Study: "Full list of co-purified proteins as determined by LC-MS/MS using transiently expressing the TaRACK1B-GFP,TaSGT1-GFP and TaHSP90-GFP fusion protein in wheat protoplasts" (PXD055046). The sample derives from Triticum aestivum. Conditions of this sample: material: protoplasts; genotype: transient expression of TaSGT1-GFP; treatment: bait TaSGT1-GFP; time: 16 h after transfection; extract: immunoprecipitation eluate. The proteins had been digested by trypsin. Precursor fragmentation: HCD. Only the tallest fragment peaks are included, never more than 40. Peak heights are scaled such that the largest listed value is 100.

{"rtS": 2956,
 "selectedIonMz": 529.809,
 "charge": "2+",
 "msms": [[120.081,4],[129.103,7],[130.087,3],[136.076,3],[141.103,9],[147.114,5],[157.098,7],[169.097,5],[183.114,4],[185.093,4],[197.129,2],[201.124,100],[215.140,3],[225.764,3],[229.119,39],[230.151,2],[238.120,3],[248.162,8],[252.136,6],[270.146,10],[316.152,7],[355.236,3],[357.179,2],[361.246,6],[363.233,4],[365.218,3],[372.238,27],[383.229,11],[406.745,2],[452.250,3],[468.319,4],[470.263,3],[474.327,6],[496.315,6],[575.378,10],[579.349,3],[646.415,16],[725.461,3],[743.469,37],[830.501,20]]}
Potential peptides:
- DLSPATLLTK [99%]
Mods: none | Chemical formula: C47H83N11O16 | Monoisotopic mass: 1057.6019 Da | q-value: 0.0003 | Protein match: argininosuccinate synthase (LOC123181902, A0A3B5ZVJ2) | Location: 310-319
Ions assigned: {"147.114": "y1", "248.162": "y2", "361.246": "y3", "474.327": "y4", "575.378": "y5", "646.415": "y6", "743.469": "y7", "372.238": "y7²⁺", "830.501": "y8", "229.119": "b2", "316.152": "b3", "129.103": "y1-H2O", "130.087": "y1-NH3", "230.151": "y2-H2O", "725.461": "y7-H2O", "363.233": "y7-H2O²⁺", "406.745": "y8-H2O²⁺", "201.124": "a2", "141.103": "PA-CO internal", "157.098": "SP-CO internal", "169.097": "PA internal", "185.093": "SP internal", "197.129": "TL-H2O internal", "215.140": "TL internal", "252.136": "PAT-H2O internal", "270.146": "PAT internal", "357.179": "SPAT internal", "383.229": "PATL internal", "496.315": "PATLL internal"}